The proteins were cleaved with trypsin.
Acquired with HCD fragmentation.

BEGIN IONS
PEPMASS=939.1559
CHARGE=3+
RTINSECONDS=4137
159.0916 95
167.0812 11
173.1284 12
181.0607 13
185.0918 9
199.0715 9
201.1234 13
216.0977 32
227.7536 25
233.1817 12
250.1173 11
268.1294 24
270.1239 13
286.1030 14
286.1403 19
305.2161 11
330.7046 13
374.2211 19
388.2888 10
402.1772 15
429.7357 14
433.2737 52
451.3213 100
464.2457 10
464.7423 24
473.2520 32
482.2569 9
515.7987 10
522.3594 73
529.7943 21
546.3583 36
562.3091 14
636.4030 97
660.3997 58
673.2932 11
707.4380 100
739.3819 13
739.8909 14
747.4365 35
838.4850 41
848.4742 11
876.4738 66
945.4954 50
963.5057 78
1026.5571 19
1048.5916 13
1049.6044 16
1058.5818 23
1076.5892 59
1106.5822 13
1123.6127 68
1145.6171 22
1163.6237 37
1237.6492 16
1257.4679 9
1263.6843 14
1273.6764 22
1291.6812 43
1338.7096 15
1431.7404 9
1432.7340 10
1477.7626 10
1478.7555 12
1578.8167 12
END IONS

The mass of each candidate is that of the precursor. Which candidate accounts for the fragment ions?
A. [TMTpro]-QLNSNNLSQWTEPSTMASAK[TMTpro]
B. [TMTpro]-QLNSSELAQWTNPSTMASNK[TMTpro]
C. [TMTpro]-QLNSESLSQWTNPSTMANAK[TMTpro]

Answer: C ([TMTpro]-QLNSESLSQWTNPSTMANAK[TMTpro]).

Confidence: almost certain, 99%
Identified fragments:
ion	m/z
y4	707.44
y1	451.32
y3	636.40
immonium W	159.09
b6	963.51
y2	522.36
y8	1123.61
b5	876.47
b7	1076.59
b3	660.40
b1	433.27
b6-H2O	945.50
b9	1291.68
y5	838.49
b8	1163.62
b2	546.36
b4	747.44
internal SQ	216.10
internal PST-H2O	268.13
b7-H2O	1058.58
b8-H2O	1145.62
b9-H2O	1273.68
internal PST	286.14
y7	1026.56
y9	1237.65
internal SQW	402.18
y10	1338.71
y8 2+	562.31
a9	1263.68
internal SL	201.12
y8-NH3	1106.58
a7	1048.59
b11	1578.82
b10 13C	1478.76
internal SL-CO	173.13
tag ion	305.22
internal PS-H2O	167.08
b10	1477.76
internal PS	185.09